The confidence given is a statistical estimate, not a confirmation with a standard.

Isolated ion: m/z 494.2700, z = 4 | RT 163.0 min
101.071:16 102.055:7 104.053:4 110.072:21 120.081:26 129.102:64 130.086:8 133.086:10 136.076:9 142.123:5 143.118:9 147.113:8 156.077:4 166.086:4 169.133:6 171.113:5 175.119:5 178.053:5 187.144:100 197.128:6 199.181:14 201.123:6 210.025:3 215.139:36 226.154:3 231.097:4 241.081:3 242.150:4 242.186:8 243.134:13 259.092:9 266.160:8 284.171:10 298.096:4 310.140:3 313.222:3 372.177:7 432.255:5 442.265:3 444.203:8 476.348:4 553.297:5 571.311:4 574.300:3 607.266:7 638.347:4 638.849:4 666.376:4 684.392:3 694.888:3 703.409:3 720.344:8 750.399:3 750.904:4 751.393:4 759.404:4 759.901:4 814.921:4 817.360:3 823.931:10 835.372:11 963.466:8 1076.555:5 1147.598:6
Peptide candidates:
* TLIEELKALKDLYC[Carbamidomethyl]HK	0.90
PTMs: carbamidomethylation on C14; Theoretical neutral mass: 1973.0656 Da; Mass error: -7.4 ppm; Share of listed intensity explained: 73%; Bonds covered: 14 of 15; Protein: Cyclic AMP-responsive element-binding protein 1 (CREB1, P16220); Residues: 310-325; Measured neutral mass: 1973.051 Da
Matched peaks: 102.055 is imm E, 110.072 is imm H, 129.102 is y1-H2O, 130.086 is y1-NH3, 136.076 is imm Y, 147.113 is y1, 187.144 is a2, 197.128 is b2-H2O, 215.139 is b2, 231.097 is internal EE-CO, 241.081 is internal EE-H2O, 242.186 is internal LK, 243.134 is internal IE, 259.092 is internal EE, 266.160 is y2-H2O, 284.171 is y2, 298.096 is internal C[Carbamidomethyl]H, 313.222 is internal LKA, 372.177 is internal IEE, 442.265 is internal ELKA, 444.203 is y3, 574.300 is y9^2, 607.266 is y4, 638.347 is y10^2, 638.849 is y10^2 iso1, 694.888 is y11^2, 720.344 is y5, 750.399 is y12-H2O^2, 750.904 is y12-NH3^2, 759.404 is y12^2, 759.901 is y12^2 iso1, 814.921 is y13-H2O^2, 817.360 is y6-H2O, 823.931 is y13^2, 835.372 is y6, 963.466 is y7, 1076.555 is y8, 1147.598 is y9

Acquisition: The sample was prepared from Homo sapiens. Experimental condition: material: peripheral blood mononuclear cells; treatment: inflammatory stimulation; extract: nuclear proteins; method: Q Exactive LC-MS/MS. Protein cleavage by trypsin. Fragmentation method: HCD.